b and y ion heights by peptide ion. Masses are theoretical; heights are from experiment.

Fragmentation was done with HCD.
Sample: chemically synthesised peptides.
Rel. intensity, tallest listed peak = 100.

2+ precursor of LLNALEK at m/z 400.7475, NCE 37
-----
147.113 : 74% = y1+
227.175 : 27% = b2+
276.155 : 100% = y2+
341.218 : 7% = b3+
389.239 : 70% = y3+
412.255 : 11% = b4+
460.277 : 50% = y4+
574.320 : 78% = y5+
687.404 : 42% = y6+
-----

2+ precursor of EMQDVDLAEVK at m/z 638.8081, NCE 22
-----
147.113 : 12% = y1+
246.181 : 18% = y2+
261.090 : 14% = b2+
375.224 : 18% = y3+
387.224 : 1% = y7++
389.149 : 7% = b3+
446.261 : 24% = y4+
504.176 : 4% = b4+
508.767 : 42% = y9++
559.345 : 18% = y5+
574.287 : 9% = y10++
603.244 : 6% = b5+
674.372 : 100% = y6+
718.271 : 1% = b6+
773.440 : 29% = y7+
831.355 : 1% = b7+
888.467 : 68% = y8+
902.392 : 2% = b8+
1016.526 : 35% = y9+
1031.435 : 2% = b9+
1130.503 : 1% = b10+
-----

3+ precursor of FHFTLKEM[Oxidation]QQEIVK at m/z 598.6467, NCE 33
-----
147.113 : 32% = y1+
246.181 : 18% = y2+
285.135 : 100% = b2+
359.265 : 5% = y3+
432.203 : 16% = b3+
446.234 : 1% = y7++
488.308 : 4% = y4+
525.758 : 1% = b8++
533.251 : 3% = b4+
574.803 : 9% = y9++
589.787 : 3% = b9++
616.366 : 4% = y5+
631.345 : 7% = y10++
646.335 : 5% = b5+
653.816 : 4% = b10++
681.869 : 12% = y11++
718.337 : 9% = b11++
744.425 : 4% = y6+
755.403 : 30% = y12++
774.879 : 2% = b12++
823.932 : 1% = y13++
891.460 : 5% = y7+
1020.503 : 8% = y8+
1050.508 : 1% = b8+
1148.598 : 3% = y9+
1261.682 : 1% = y10+
-----

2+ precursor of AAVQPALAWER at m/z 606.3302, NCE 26
-----
143.081 : 4% = b2+
175.119 : 2% = y1+
242.150 : 17% = b3+
304.162 : 2% = y2+
337.685 : 1% = y5++
370.208 : 12% = b4+
373.203 : 1% = y6++
421.730 : 10% = y7++
467.261 : 1% = b5+
485.759 : 4% = y8++
490.241 : 5% = y3+
535.293 : 2% = y9++
538.298 : 1% = b6+
561.278 : 8% = y4+
570.812 : 1% = y10++
651.382 : 1% = b7+
674.362 : 3% = y5+
722.420 : 1% = b8+
745.399 : 4% = y6+
842.452 : 100% = y7+
908.499 : 1% = b9+
970.510 : 11% = y8+
1037.542 : 1% = b10+
1069.579 : 2% = y9+
1140.616 : 1% = y10+
-----

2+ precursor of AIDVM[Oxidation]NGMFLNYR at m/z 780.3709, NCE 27
-----
175.119 : 60% = y1+
185.128 : 31% = b2+
300.155 : 87% = b3+
452.225 : 34% = y3+
565.309 : 42% = y4+
900.440 : 44% = y7+
1014.483 : 51% = y8+
1161.518 : 100% = y9+
-----

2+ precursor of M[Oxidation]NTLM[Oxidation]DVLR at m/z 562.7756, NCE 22
-----
175.119 : 33% = y1+
262.086 : 100% = b2+
288.203 : 60% = y2+
363.133 : 51% = b3+
381.713 : 3% = y6++
387.271 : 21% = y3+
432.236 : 5% = y7++
476.217 : 13% = b4+
489.258 : 3% = y8++
502.298 : 47% = y4+
623.253 : 10% = b5+
649.334 : 92% = y5+
738.280 : 8% = b6+
762.418 : 95% = y6+
837.348 : 17% = b7+
863.466 : 98% = y7+
950.432 : 11% = b8+
977.508 : 23% = y8+
-----

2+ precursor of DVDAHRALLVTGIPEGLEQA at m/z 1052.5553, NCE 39
-----
215.103 : 66% = b2+
218.114 : 36% = y2+
330.130 : 41% = b3+
624.838 : 50% = b12++
694.327 : 49% = b6+
743.357 : 61% = y7+
765.364 : 28% = b7+
878.448 : 26% = b8+
991.532 : 51% = b9+
1090.600 : 26% = b10+
1248.670 : 100% = b12+
1361.754 : 48% = b13+
-----

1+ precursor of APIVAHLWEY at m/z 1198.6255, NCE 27
-----
169.097 : 1% = b2+
282.181 : 2% = b3+
311.124 : 1% = y2+
381.250 : 9% = b4+
452.287 : 15% = b5+
497.203 : 2% = y3+
589.346 : 59% = b6+
702.430 : 100% = b7+
747.346 : 32% = y5+
818.383 : 18% = y6+
888.509 : 43% = b8+
917.452 : 10% = y7+
1017.552 : 45% = b9+
1030.536 : 3% = y8+
1127.588 : 2% = y9+
-----

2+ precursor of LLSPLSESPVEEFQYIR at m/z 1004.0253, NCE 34
-----
175.119 : 53% = y1+
227.175 : 25% = b2+
288.203 : 12% = y2+
314.207 : 10% = b3+
411.260 : 8% = b4+
579.325 : 7% = y4+
634.320 : 9% = y10++
726.393 : 11% = y5+
847.425 : 14% = y14++
855.436 : 13% = y6+
984.479 : 15% = y7+
1083.547 : 13% = y8+
1180.600 : 100% = y9+
1267.632 : 55% = y10+
1483.706 : 50% = y12+
1693.843 : 16% = y14+
-----

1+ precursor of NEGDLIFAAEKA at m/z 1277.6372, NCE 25
-----
416.141 : 21% = b4+
489.267 : 51% = y5+
529.225 : 44% = b5+
636.335 : 100% = y6+
642.309 : 31% = b6+
749.419 : 32% = y7+
860.415 : 38% = b8+
862.503 : 37% = y8+
931.452 : 45% = b9+
1034.552 : 21% = y10+
1060.495 : 63% = b10+
1188.589 : 32% = b11+
-----

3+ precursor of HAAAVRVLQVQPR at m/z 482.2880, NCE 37
-----
175.119 : 7% = y1+
209.103 : 28% = b2+
272.172 : 9% = y2+
280.140 : 2% = b3+
303.677 : 2% = b6++
351.178 : 3% = b4+
353.211 : 1% = b7++
400.230 : 4% = y3+
409.753 : 1% = b8++
450.246 : 2% = b5+
473.783 : 5% = b9++
498.309 : 2% = y8++
499.299 : 7% = y4+
523.317 : 2% = b10++
547.843 : 3% = y9++
583.362 : 9% = y10++
587.346 : 1% = b11++
618.880 : 64% = y11++
627.357 : 10% = y5+
654.399 : 100% = y12++
705.415 : 1% = b7+
740.441 : 13% = y6+
818.500 : 1% = b8+
839.510 : 10% = y7+
946.558 : 1% = b9+
1045.626 : 1% = b10+
-----

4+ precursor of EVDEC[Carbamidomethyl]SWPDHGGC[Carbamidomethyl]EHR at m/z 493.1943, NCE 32
-----
156.593 : 1% = y2++
175.119 : 12% = y1+
229.118 : 4% = b2+
284.789 : 3% = y7+++
312.178 : 13% = y2+
344.145 : 1% = b3+
355.482 : 15% = y9+++
358.151 : 3% = y6++
417.509 : 1% = y10+++
426.680 : 45% = y7++
441.220 : 2% = y3+
473.188 : 1% = b4+
484.194 : 12% = y8++
499.863 : 3% = y12+++
532.720 : 100% = y9++
601.251 : 2% = y4+
625.760 : 19% = y10++
633.218 : 1% = b5+
658.273 : 7% = y5+
669.276 : 10% = y11++
715.294 : 25% = y6+
749.291 : 8% = y12++
852.353 : 9% = y7+
967.380 : 3% = y8+
1064.433 : 8% = y9+
-----

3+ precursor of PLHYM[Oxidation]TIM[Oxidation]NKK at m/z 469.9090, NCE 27
-----
147.113 : 15% = y1+
211.144 : 19% = b2+
256.137 : 5% = b4++
268.647 : 2% = y4++
275.208 : 4% = y2+
325.189 : 4% = y5++
329.655 : 21% = b5++
348.203 : 20% = b3+
375.713 : 4% = y6++
380.178 : 16% = b6++
389.251 : 9% = y3+
436.720 : 4% = b7++
510.238 : 2% = b8++
511.266 : 11% = b4+
530.762 : 24% = y8++
536.286 : 53% = y4+
599.291 : 100% = y9++
631.307 : 2% = b10++
649.370 : 13% = y5+
655.833 : 39% = y10++
658.302 : 6% = b5+
750.418 : 16% = y6+
759.349 : 15% = b6+
872.433 : 3% = b7+
897.453 : 4% = y7+
1019.469 : 1% = b8+
1060.517 : 5% = y8+
1133.512 : 1% = b9+
-----